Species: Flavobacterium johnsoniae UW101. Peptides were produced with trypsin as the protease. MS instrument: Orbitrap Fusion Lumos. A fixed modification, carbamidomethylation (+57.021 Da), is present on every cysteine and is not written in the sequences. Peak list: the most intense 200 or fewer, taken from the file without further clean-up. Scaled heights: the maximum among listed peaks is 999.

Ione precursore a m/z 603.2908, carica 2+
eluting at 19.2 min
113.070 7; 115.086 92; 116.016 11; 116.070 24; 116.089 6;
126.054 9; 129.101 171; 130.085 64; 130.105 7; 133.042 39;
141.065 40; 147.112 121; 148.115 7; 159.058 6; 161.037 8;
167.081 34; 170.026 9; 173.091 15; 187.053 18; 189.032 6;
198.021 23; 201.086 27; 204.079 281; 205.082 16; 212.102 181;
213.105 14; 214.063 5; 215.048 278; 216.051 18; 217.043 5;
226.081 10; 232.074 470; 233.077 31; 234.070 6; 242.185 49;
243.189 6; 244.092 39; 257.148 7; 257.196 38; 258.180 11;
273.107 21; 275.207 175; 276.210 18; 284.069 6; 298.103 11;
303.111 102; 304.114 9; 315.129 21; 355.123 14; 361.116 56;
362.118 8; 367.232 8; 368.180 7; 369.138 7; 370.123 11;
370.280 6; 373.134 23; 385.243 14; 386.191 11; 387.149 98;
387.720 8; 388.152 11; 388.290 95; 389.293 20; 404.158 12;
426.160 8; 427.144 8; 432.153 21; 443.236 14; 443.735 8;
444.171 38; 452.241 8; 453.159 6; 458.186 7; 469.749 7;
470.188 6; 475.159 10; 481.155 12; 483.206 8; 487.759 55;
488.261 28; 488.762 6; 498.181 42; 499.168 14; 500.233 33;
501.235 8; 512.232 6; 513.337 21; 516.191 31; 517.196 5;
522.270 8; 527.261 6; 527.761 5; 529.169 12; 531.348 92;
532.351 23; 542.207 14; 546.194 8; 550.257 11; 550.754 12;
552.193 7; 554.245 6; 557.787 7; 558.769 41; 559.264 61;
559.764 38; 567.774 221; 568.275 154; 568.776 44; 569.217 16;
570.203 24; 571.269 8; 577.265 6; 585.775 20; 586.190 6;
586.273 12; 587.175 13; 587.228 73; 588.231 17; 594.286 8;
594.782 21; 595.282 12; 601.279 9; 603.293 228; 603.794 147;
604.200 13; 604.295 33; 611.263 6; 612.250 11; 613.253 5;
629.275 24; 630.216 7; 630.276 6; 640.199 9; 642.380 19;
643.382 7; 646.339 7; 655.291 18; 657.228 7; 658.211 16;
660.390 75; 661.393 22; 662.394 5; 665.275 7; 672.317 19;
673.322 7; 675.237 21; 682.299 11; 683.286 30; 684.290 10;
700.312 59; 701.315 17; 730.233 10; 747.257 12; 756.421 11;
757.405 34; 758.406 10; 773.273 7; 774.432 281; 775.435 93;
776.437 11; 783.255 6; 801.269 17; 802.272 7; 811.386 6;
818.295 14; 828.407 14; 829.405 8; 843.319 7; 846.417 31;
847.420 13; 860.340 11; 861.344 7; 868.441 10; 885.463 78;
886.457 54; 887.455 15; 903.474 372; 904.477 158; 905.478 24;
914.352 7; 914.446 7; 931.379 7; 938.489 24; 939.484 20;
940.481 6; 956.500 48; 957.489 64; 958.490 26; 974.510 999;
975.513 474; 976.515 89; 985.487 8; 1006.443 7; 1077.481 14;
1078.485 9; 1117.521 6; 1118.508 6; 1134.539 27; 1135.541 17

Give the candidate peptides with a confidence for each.
ACAENEE[Methyl]LKK (90%)

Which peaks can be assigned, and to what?
y(8) 974.510, y(8) M+1 975.513, b(2) 232.074, y(7) 903.474, a(2) 204.079, y(6) 774.432, precursor(2+) 603.293, y(9)(2+) 567.774, y(2) 275.207, y(1)-H2O 129.101, y(7) M+1 904.477, y(9)(2+) M+1 568.275, precursor(2+) M+1 603.794, y(1) 147.112, b(3) 303.111, int. NEE[Methyl] 387.149, y(3) 388.290, y(6) M+1 775.435, y(4) 531.348, y(8) M+2 976.515, y(7)-H2O 885.463, y(5) 660.390, y(8)-NH3 957.489, y(1)-NH3 130.085, y(9)-NH3(2+) 559.264, int. CAE 361.116, y(8)(2+) 487.759, int. LK 242.185, y(8)-H2O 956.500, y(9)(2+) M+2 568.776, y(9)-H2O(2+) 558.769, C(cam) immonium 133.042, int. EN 244.092, int. AENE 444.171, y(2)-H2O 257.196, y(9)-NH3(2+) M+1 559.764, y(6)-NH3 757.405, int. NEE[Methyl]L 500.233, precursor(2+) M+2 604.295, int. ENEE[Methyl] 516.191, b(2) M+1 233.077, y(8)(2+) M+1 488.261, int. AE 201.086, y(9) 1134.539, y(8)-NH3 M+1 958.490, y(7) M+2 905.478, y(4) M+1 532.351, int. ENE 373.134, y(5) M+1 661.393, b(4) 432.153, int. AEN 315.129, b(6) 675.237, precursor-NH3(2+) 594.782, int. EE[Methyl] 273.107, y(4)-H2O 513.337, y(3) M+1 389.293, y(5)-H2O 642.380, y(2) M+1 276.210, b(7)-NH3 801.269, y(9) M+1 1135.541, b(6)-NH3 658.211, a(2) M+1 205.082, int. AE-CO 173.091, int. E[Methyl]LK 385.243, b(7) 818.295, y(7)-H2O(2+) 443.236, int. ENE-H2O 355.123, b(5)-NH3 529.169, a(4) 404.158, precursor-NH3(2+) M+1 595.282, int. NEE[Methyl] M+1 388.152, y(6) M+2 776.437, y(6)-H2O 756.421, y(2)-NH3 258.180, int. EE[Methyl]L 386.191, y(6)-NH3 M+1 758.406, int. EN-H2O 226.081, int. CAEN 475.159, b(3) M+1 304.114, int. CAE M+1 362.118, b(5) 546.194, y(7)(2+) 452.241, int. NEE[Methyl]L M+1 501.235, y(7)-H2O(2+) M+1 443.735, y(6)(2+) 387.720, precursor-H2O(2+) 594.286, int. E[Methyl]LK-H2O 367.232, int. E[Methyl]L 257.148, int. NEE[Methyl]-H2O 369.138, b(6)-H2O 657.228, int. EE[Methyl]L-H2O 368.180, y(1)-H2O M+1 130.105, b(7)-NH3 M+1 802.272, b(8) 931.379, b(8)-NH3 914.352, y(5)-H2O M+1 643.382, y(1) M+1 148.115, y(3)-H2O 370.280, y(8)(2+) M+2 488.762, y(9)-NH3 1117.521, int. LK M+1 243.189, b(2)-H2O 214.063, int. ENEE[Methyl] M+1 517.196, y(5) M+2 662.394

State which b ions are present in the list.
b2, b3, b4, b5, b6, b7 and b8.

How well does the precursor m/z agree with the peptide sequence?
The m/z calculates to 603.2952, so the error is -7.2 ppm.

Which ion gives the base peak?
mz=974.510; ion=y(8); description=the last 8 residues (AENEELKK), charge 1+